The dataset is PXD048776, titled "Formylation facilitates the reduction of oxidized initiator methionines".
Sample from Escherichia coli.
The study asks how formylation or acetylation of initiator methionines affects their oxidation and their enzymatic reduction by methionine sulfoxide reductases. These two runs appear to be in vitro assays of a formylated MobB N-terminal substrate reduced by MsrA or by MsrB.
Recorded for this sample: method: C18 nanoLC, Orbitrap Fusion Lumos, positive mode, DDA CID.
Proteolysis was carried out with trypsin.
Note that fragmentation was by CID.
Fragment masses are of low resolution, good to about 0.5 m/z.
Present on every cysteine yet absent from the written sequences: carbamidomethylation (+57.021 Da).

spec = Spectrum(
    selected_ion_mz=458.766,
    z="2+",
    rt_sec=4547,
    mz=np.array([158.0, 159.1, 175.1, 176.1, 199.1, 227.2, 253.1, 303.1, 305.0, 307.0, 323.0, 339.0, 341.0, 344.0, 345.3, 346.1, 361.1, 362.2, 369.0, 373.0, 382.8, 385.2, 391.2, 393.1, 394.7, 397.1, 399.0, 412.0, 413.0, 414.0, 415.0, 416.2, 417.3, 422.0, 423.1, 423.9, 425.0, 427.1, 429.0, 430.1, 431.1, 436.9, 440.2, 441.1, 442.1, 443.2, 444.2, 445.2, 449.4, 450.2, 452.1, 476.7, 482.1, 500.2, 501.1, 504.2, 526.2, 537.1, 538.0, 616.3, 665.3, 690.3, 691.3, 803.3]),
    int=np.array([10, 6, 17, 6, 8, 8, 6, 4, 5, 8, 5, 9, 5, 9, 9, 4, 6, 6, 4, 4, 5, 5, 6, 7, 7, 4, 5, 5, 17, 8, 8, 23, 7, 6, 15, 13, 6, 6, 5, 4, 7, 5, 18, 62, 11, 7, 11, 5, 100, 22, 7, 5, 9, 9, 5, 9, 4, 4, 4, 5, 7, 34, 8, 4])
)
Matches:
  ILWLSER: 0.90
Mods: none
Calculated monoisotopic mass: 915.5178 Da
Explained intensity: 32%
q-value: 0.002
Protein match: Sensor histidine kinase QseE (qseE, Q8XA47)
Organism: Escherichia coli
Matched peaks: 158.0 y1-NH3; 175.1 y1; 199.1 a2; 227.2 b2; 385.2 a3; 391.2 y3; 449.4 prec-H2O²⁺; 504.2 y4; 526.2 b4; 690.3 y5; 691.3 y5 M+1; 803.3 y6